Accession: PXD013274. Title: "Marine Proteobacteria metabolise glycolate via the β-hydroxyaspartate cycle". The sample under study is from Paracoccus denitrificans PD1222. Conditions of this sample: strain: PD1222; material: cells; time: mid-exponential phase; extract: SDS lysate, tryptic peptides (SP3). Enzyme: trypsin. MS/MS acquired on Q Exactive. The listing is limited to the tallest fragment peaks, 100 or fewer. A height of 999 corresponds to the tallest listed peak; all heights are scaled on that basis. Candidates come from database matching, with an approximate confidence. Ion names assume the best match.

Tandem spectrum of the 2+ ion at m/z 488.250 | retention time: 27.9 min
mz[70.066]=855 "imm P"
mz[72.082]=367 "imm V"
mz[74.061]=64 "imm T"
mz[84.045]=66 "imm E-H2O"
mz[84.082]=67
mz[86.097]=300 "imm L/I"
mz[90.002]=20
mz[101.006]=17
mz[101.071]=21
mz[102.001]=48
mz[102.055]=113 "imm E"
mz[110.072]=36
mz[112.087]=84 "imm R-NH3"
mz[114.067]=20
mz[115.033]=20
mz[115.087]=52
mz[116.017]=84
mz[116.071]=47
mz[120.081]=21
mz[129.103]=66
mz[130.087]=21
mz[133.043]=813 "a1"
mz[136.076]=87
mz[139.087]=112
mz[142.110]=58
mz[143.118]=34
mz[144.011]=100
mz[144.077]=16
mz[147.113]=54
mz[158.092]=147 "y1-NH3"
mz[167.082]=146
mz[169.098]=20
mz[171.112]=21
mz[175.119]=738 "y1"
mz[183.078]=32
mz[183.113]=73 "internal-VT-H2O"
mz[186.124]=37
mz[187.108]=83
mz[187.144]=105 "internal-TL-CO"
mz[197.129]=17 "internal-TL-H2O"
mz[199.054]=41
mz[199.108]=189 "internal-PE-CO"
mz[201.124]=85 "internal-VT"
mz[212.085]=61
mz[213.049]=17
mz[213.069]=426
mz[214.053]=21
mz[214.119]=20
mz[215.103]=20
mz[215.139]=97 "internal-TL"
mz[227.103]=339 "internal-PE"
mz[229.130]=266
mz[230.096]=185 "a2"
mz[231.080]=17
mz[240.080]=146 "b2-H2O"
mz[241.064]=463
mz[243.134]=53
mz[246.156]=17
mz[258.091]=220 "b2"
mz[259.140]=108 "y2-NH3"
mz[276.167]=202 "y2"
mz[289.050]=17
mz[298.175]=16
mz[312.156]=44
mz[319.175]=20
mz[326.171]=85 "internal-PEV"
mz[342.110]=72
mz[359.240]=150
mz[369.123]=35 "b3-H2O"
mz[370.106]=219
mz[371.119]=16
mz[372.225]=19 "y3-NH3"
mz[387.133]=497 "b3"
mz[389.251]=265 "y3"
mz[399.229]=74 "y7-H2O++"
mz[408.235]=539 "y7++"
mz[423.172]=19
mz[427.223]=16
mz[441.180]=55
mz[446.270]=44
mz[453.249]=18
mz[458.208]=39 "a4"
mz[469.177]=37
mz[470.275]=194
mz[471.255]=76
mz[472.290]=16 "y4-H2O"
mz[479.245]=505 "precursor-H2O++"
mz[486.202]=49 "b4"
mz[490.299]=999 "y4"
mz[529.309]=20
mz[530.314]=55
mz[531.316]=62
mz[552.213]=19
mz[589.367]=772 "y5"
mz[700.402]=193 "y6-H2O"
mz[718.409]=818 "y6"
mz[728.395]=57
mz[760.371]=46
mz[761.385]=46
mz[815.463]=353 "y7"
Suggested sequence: C[Carbamidomethyl]PEVTLTR
Estimated confidence: almost certain
Modifications: carbamidomethylation on C1
Elemental formula: C40H70N12O14S
Theoretical neutral mass: 974.4855 Da
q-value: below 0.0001
From protein: Glycine oxidase (Pden_0041, A1AY14)
Location: 195-202
Stretches of unproven order: none